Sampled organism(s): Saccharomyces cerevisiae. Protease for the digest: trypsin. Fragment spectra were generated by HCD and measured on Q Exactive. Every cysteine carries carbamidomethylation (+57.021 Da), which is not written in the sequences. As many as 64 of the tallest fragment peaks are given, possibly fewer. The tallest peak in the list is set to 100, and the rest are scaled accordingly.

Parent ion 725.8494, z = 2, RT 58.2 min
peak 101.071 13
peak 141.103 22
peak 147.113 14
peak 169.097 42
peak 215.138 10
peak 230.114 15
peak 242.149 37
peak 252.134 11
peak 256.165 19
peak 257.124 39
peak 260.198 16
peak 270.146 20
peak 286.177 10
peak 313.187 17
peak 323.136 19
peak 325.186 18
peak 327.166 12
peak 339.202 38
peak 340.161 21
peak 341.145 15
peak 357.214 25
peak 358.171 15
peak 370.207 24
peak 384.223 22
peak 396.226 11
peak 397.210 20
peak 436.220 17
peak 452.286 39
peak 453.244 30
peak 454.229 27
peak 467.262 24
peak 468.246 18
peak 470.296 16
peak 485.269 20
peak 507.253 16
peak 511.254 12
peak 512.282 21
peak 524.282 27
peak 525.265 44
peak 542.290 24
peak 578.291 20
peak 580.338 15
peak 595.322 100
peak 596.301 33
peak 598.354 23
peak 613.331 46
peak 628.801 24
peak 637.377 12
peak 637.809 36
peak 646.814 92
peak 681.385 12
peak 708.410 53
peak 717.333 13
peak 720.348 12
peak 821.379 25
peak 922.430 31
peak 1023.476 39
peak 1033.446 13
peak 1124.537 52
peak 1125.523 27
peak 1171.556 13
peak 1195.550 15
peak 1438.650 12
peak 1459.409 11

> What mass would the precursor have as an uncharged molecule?
The m/z less the proton mass (1.00728), all multiplied by 2, is 1449.684 Da.

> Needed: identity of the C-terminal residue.
Lysine, written K.

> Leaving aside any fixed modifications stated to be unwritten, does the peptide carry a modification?
No.

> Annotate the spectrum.
147.113 = y1; 252.134 = int. TPA-H2O; 260.198 = y2; 270.146 = int. TPA; 327.166 = b4; 357.214 = y3-H2O; 511.254 = b6-H2O; 637.809 = y12-H2O 2+; 646.814 = y12 2+; 717.333 = precursor-NH3 2+; 720.348 = y6; 821.379 = y7; 922.430 = y8; 1023.476 = y9; 1124.537 = y10; 1195.550 = y11

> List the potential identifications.
GTPATTTTTEDDIK - firm